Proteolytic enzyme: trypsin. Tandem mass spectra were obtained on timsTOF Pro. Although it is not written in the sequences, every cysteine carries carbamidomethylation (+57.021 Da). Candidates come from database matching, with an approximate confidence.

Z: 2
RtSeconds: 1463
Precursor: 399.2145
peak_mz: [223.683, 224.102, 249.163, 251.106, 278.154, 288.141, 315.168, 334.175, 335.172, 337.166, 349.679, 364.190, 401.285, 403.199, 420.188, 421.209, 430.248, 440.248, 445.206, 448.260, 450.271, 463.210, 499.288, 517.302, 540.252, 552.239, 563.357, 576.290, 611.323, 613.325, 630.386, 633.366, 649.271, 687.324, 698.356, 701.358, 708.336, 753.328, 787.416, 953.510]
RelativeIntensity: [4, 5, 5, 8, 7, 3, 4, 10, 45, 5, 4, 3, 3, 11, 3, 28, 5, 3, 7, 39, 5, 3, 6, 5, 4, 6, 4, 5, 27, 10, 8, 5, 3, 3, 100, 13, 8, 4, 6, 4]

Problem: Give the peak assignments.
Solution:
y(2) +MK 278.154
y(3) +G 335.172
y(4) +L 448.260
y(5) +Y 611.323
y(6) +S 698.356
y(6)^2+ 349.679
y(4)-18 430.248
internal YLG 334.175
internal SYL 364.190
internal SYLG 421.209

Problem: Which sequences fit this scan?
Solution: VSYLGMK
Est. probability: 0.99

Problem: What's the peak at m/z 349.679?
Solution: For m/z 349.679, the assignment is y(6)^2+: the last 6 residues (SYLGMK), charge 2+.

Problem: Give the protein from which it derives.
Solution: TonB-dependent receptor (BKM63_08410, A0A1J7BW44), residues 76 to 82 (other genes whose proteins hold it: 1).

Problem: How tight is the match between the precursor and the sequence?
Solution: With a calculated m/z of 399.2149, the error comes to -1.1 ppm.